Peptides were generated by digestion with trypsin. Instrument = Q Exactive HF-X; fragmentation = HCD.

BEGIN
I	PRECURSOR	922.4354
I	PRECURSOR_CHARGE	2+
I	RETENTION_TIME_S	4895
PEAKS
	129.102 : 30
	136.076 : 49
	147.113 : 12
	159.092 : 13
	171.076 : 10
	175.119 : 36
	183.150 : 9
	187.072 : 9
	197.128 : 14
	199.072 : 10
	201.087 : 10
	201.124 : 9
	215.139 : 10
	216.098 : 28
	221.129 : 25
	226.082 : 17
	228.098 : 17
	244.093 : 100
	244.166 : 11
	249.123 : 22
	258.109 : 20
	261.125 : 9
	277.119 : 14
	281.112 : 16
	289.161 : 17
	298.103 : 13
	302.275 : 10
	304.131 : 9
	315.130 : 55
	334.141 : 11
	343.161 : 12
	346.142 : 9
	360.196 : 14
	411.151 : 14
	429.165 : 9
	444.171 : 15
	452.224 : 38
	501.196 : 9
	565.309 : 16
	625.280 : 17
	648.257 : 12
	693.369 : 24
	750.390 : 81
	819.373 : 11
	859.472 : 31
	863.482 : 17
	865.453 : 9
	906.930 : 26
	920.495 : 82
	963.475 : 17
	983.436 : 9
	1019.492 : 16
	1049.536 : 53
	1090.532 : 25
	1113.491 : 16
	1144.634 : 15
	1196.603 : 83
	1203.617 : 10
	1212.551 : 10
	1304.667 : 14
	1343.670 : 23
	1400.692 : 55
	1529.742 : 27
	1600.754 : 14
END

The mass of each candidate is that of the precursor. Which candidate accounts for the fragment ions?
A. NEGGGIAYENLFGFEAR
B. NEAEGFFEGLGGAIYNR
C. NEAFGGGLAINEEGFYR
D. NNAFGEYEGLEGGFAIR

Option: B; peptide: NEAEGFFEGLGGAIYNR. Matched b and y fragment ions: 3 for A, 18 for B, 5 for C and 1 for D.

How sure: firm, 99%
Peaks accounted for:
244.093 b2
1196.603 y11
920.495 y9
750.390 y7
1400.692 y13
315.130 b3
1049.536 y10
136.076 imm Y
452.224 y3
175.119 y1
216.098 a2
1529.742 y14
693.369 y6
1343.670 y12
249.123 int FE-CO
258.109 int AEG
863.482 y8
289.161 y2
226.082 b2-H2O
565.309 y4
444.171 b4
277.119 int FE
298.103 b3-NH3
648.257 b6
334.141 int EGF
201.087 int EA
501.196 b5
187.072 int EG